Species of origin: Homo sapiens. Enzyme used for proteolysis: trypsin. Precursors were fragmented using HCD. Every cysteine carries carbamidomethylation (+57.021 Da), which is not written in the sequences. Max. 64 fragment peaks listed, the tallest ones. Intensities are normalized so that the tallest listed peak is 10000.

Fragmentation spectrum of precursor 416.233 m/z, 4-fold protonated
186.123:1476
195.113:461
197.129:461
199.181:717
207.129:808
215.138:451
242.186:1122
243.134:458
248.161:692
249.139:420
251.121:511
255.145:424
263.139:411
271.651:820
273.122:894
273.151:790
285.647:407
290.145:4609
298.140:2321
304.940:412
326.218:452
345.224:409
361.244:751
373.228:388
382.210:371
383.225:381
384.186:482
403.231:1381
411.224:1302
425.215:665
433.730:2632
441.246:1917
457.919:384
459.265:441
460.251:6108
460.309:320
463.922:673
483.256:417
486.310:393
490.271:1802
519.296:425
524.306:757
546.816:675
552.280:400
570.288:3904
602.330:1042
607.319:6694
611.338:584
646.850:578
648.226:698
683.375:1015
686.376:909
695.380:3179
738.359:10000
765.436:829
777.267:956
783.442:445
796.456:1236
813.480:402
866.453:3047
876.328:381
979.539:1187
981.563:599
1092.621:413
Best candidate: SGKPAELLKMFGIDR
Match confidence: 0.99
Close rivals: none
Modified residues: none
Elemental formula: C74H124N20O21S
Monoisotopic mass: 1660.8971 Da
Share of listed intensity explained: 81%
Organism: Homo sapiens
Peak labels:
ion	m/z
y6	738.359
y5	607.319
y4	460.251
y2	290.145
b6	570.288
y12++	695.380
y7	866.453
y7++	433.730
internal PAE	298.140
b5	441.246
y8++	490.271
internal GK	186.123
y3	403.231
internal PAEL	411.224
b8	796.456
y8	979.539
internal LK	242.186
y10-H2O++	602.330
b7	683.375
y12-H2O++	686.376
y2-NH3	273.122
internal PAELL	524.306
y9++	546.816
y12+++	463.922
y7-NH3++	425.215
y10++	611.338
y11++	646.850
internal EL	243.134
internal EL-CO	215.138
b10-H2O++	519.296
b3-H2O	255.145
y9	1092.621
b6++	285.647
b6-H2O	552.280
internal LLKM	486.310
internal LKM	373.228